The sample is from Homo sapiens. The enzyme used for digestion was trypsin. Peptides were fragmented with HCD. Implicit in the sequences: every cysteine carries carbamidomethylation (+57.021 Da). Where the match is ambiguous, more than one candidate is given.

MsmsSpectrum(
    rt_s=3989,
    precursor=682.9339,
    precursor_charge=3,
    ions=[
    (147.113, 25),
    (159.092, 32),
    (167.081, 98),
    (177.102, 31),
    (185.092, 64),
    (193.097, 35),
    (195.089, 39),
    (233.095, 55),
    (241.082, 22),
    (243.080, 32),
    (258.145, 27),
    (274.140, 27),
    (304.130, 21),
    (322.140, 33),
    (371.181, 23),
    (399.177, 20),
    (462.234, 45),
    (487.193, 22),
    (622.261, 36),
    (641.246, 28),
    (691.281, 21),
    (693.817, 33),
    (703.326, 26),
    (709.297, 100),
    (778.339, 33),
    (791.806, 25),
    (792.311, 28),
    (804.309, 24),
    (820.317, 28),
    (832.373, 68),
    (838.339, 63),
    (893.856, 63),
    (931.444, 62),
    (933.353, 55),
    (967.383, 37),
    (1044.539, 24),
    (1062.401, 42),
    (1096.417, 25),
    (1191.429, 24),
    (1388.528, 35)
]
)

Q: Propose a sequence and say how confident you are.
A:
1) EMGFGHYEEEESCWEK | 99%

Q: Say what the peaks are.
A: 147.113 is y1, 159.092 is imm(W), 195.089 is internal-GH, 233.095 is a2, 243.080 is b2-18, 258.145 is y2-18, 399.177 is internal-GFGH, 462.234 is y3, 487.193 is internal-GHYE, 622.261 is y4, 641.246 is b6-18, 691.281 is y5-18, 709.297 is y5, 791.806 is y12^2+, 792.311 is y12^2+ M+1, 804.309 is b7-18, 838.339 is y6, 893.856 is y14^2+, 933.353 is b8-18, 967.383 is y7, 1062.401 is b9-18, 1096.417 is y8, 1191.429 is b10-18, 1388.528 is y10